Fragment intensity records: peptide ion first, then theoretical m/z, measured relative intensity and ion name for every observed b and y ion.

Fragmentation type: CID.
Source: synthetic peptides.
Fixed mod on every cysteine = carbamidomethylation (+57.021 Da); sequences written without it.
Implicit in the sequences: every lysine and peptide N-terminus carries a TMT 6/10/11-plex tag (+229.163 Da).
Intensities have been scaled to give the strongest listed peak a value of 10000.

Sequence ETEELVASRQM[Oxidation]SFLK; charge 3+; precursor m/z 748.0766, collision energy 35
(376.28; 10000) y1+
(589.30; 10000) b3+
(622.84; 10000) b9++
(718.35; 10000) b4+
(942.51; 10000) y14++

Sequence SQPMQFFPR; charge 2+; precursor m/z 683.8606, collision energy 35
(272.17; 1300) y2+
(317.20; 2400) b1+
(419.24; 700) y3+
(445.26; 4900) b2+
(542.31; 200) b3+
(566.31; 1000) y4+
(673.35; 900) b4+
(694.37; 500) y5+
(801.41; 3501) b5+
(825.41; 500) y6+
(922.46; 10000) y7+
(948.48; 3799) b6+
(1050.52; 2000) y8+
(1095.55; 4299) b7+
(1192.60; 700) b8+

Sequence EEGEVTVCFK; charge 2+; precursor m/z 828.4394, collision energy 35
(359.21; 3037) b1+
(376.28; 4431) y1+
(442.25; 380) y5++
(488.26; 4177) b2+
(491.78; 380) y6++
(523.34; 3037) y2+
(545.28; 1772) b3+
(556.30; 380) y7++
(584.82; 380) y8++
(649.34; 506) y9++
(674.32; 8354) b4+
(683.37; 8735) y3+
(773.39; 10000) b5+
(782.44; 6455) y4+
(874.44; 3291) b6+
(883.49; 8101) y5+
(973.50; 3291) b7+
(982.56; 5063) y6+
(1111.60; 1013) y7+
(1133.53; 3164) b8+
(1168.62; 6963) y8+
(1280.60; 2152) b9+
(1297.67; 4304) y9+

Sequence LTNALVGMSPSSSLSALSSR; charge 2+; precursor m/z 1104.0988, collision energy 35
(343.25; 700) b1+
(444.30; 500) b2+
(462.27; 100) y4+
(533.30; 500) y5+
(558.34; 1801) b3+
(589.80; 200) y12++
(620.34; 500) y6+
(629.38; 4700) b4+
(733.42; 400) y7+
(742.47; 5601) b5+
(789.91; 300) y16++
(820.45; 600) y8+
(825.43; 400) y17++
(841.53; 6299) b6+
(882.45; 200) y18++
(898.56; 3000) b7+
(907.48; 1100) y9+
(932.98; 500) y19++
(994.52; 500) y10+
(1029.60; 2600) b8+
(1091.57; 2400) y11+
(1116.63; 1300) b9+
(1178.60; 3799) y12+
(1300.71; 300) b11+
(1309.64; 1801) y13+
(1366.66; 10000) y14+
(1387.75; 300) b12+
(1465.73; 3201) y15+
(1578.82; 2200) y16+
(1649.85; 800) y17+
(1674.89; 200) b15+
(1745.93; 500) b16+
(1763.90; 500) y18+
(1859.01; 100) b17+
(1864.94; 600) y19+